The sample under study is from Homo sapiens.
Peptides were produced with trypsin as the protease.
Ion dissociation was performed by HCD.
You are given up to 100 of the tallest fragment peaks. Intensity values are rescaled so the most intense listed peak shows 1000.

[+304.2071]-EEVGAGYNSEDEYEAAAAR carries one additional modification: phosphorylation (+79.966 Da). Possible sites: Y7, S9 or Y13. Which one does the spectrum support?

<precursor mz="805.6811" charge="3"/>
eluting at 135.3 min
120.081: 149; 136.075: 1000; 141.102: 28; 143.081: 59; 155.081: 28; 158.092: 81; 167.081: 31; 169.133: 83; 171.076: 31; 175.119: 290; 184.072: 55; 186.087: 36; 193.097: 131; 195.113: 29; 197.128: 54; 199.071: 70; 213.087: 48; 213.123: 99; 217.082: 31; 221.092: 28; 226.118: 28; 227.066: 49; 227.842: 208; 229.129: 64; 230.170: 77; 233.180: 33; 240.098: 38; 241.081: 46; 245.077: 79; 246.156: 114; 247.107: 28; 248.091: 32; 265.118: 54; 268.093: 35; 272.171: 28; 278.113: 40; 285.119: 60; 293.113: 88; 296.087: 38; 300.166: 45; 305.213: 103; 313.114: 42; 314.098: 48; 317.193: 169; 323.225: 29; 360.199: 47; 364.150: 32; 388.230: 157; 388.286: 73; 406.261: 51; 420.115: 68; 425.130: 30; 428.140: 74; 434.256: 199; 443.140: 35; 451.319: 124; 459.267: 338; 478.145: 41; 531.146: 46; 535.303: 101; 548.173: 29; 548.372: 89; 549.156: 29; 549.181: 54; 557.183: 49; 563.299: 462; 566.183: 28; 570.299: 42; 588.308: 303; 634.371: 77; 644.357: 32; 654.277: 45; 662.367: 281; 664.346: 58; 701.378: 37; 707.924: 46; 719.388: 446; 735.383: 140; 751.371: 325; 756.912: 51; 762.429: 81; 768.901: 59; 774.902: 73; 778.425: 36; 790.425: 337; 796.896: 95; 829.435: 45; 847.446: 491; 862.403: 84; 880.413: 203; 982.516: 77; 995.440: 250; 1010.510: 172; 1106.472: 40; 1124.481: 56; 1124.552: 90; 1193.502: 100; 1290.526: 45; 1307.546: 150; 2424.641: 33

[+304.2071]-EEVGAGYNS[+79.9663]EDEYEAAAAR, modified at S9. ion(s): b7 at 1010.510 and b8 at 1124.552 | fits: S9 | does not fit: Y7. y7 at 751.371, y8 at 880.413 and y9 at 995.440: consistent with S9, not with Y13.

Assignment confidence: near certain, 99%
Fragment annotation:
m/z 136.08: Imm-Y
m/z 847.45: b6
m/z 563.30: b2
m/z 719.39: b4
m/z 459.27: y5
m/z 790.43: b5
m/z 751.37: y7
m/z 588.31: y6
m/z 175.12: y1
m/z 662.37: b3
m/z 995.44: y9
m/z 880.41: y8
m/z 434.26: b1
m/z 1010.51: b7
m/z 317.19: y3
m/z 388.23: y4
m/z 1307.55: y12-H3PO4
m/z 193.10: internal GY-CO
m/z 246.16: y2
m/z 305.21: tag ion
m/z 535.30: a2
m/z 1193.50: y11-H3PO4
m/z 1124.55: b8
m/z 293.11: internal EY
m/z 862.40: y8-H2O
m/z 158.09: y1-NH3
m/z 762.43: a5
m/z 245.08: internal ED
m/z 634.37: a3
m/z 982.52: a7
m/z 229.13: y2-NH3
m/z 143.08: internal AA
m/z 1124.48: y10
m/z 265.12: internal EY-CO
m/z 406.26: a1
m/z 227.07: internal ED-H2O
m/z 300.17: y3-NH3
m/z 829.44: b6-H2O
m/z 654.28: y12-H3PO4++
m/z 570.30: y6-H2O
m/z 278.11: internal YN
m/z 1106.47: y10-H2O
m/z 701.38: b4-H2O
m/z 186.09: internal GAG
m/z 364.15: internal YEA
m/z 644.36: b3-H2O
m/z 217.08: internal ED-CO
m/z 221.09: internal GY